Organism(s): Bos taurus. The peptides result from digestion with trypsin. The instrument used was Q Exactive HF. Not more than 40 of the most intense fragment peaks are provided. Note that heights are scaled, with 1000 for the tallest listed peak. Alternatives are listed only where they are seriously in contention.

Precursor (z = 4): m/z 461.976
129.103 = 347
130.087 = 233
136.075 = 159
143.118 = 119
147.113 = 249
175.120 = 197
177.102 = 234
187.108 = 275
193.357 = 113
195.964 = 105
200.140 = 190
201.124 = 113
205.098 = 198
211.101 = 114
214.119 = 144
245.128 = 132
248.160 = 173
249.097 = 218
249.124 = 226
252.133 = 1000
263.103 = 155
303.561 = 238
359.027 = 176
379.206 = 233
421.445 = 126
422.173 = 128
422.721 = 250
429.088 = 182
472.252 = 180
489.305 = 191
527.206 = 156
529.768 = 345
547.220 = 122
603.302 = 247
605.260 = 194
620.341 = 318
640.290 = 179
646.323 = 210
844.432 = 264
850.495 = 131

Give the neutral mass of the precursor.
(m/z − 1.00728) × 4 = 1843.875 Da.

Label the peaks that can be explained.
{"y1-H2O": 129.10, "y1-NH3": 130.09, "y1": 147.11, "y2": 248.16, "b2-NH3": 249.10, "y6++": 379.21, "y7++": 422.72, "y8++": 472.25, "y4": 489.31, "b4": 527.21, "y9++": 529.77, "y10++": 603.30, "y5": 620.34, "b5": 640.29, "y7": 844.43}

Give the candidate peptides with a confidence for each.
QHC[Propionamide]SLFDVSHMLQTK
ID confidence: 99%

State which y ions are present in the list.
y1, y2, y4, y5, y6, y7, y8, y9 and y10.

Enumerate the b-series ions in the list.
b4 and b5.

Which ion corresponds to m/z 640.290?
It is b5 at m/z 640.290: the first 5 residues (QHCSL), charge 1+.